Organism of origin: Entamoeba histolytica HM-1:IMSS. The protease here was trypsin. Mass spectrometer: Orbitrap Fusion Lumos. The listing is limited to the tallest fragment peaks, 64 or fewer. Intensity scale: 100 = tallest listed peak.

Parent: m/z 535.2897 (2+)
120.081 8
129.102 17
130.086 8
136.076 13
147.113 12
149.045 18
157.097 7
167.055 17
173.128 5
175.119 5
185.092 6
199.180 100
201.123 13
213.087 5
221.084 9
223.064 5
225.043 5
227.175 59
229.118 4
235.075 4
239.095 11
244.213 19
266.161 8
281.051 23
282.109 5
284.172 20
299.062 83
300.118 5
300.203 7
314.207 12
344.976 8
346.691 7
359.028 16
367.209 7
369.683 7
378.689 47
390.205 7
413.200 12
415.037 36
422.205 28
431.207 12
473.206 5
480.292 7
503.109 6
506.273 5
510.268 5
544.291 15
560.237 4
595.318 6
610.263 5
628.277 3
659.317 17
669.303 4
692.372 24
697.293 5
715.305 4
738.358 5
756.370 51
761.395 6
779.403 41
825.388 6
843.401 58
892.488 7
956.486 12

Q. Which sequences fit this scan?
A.
* ILSPDIM(ox)HK	99%

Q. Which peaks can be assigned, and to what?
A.
y1-H2O	129.102
y1-NH3	130.086
y1	147.113
SP-CO internal	157.097
LS-CO internal	173.128
SP internal	185.092
a2	199.180
LS internal	201.123
PD internal	213.087
b2	227.175
DI internal	229.118
y2-H2O	266.161
SPD-H2O internal	282.109
y2	284.172
SPD internal	300.118
b3	314.207
y6-CH4SO^2	346.691
y3-CH4SO	367.209
y6-H2O^2	369.683
y6^2	378.689
y7-CH4SO^2	390.205
y7-H2O^2	413.200
y7^2	422.205
y3	431.207
PDIM(ox) internal	473.206
y4-CH4SO	480.292
y4	544.291
y5-CH4SO	595.318
PDIM(ox)H internal	610.263
y5	659.317
y6-CH4SO	692.372
y6-H2O	738.358
y6	756.370
y7-CH4SO	779.403
y7-H2O	825.388
y7	843.401
y8-CH4SO	892.488
y8	956.486

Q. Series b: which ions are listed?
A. b2 and b3.